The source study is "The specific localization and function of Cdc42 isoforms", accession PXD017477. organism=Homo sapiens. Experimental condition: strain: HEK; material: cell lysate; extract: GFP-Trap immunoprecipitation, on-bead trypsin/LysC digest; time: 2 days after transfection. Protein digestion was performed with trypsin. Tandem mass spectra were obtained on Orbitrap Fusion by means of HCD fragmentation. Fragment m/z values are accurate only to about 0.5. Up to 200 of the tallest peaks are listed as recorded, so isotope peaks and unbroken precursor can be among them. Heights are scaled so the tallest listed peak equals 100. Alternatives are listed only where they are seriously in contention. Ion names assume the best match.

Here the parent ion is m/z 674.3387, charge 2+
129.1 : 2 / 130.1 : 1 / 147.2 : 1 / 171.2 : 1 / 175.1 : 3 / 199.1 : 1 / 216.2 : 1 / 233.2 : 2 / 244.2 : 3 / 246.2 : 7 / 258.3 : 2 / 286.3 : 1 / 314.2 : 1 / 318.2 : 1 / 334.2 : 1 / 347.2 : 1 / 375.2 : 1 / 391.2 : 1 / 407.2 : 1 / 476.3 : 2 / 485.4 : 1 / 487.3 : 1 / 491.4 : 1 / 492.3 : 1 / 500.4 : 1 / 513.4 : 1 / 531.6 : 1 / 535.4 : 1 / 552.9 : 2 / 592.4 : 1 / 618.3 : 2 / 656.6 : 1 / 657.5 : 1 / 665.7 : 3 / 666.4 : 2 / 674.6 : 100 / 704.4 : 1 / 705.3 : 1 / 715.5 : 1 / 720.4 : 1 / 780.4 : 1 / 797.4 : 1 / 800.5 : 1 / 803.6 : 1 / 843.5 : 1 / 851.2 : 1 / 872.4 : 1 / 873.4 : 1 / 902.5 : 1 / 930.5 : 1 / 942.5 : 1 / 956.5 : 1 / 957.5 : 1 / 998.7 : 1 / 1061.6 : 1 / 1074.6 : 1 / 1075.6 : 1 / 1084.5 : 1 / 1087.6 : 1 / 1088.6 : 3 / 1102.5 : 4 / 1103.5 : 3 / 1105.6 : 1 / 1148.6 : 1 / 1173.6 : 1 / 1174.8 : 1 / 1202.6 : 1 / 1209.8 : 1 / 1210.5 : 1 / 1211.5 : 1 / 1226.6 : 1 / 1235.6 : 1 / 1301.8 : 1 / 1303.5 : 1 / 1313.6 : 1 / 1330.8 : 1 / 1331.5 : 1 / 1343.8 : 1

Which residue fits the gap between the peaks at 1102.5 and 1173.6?
The interval measures 71.1 and matches alanine (A), residue mass 71.0.

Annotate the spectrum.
[(175.1, "y1"), (246.2, "y2"), (476.3, "y4"), (704.4, "y6"), (552.9, "y9²⁺"), (244.2, "b2"), (872.4, "b7"), (1102.5, "b9"), (1173.6, "b10"), (843.5, "y7-NH3"), (1087.6, "y9-NH3"), (1084.5, "b9-H2O"), (216.2, "a2"), (347.2, "a3"), (715.5, "a6"), (665.7, "precursor-H2O²⁺"), (705.3, "y6 M+1"), (873.4, "b7 M+1"), (1103.5, "b9 M+1"), (1174.8, "b10 M+1")]

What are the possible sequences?
NEMLRVETEAR
Match probability: 99%

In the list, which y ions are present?
y1, y2, y4, y6 and y9.

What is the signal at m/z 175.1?
For m/z 175.1, the assignment is y1: the last residue (R), charge 1+.

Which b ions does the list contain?
b2, b7, b9 and b10.

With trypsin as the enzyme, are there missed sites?
n = 1; after R5.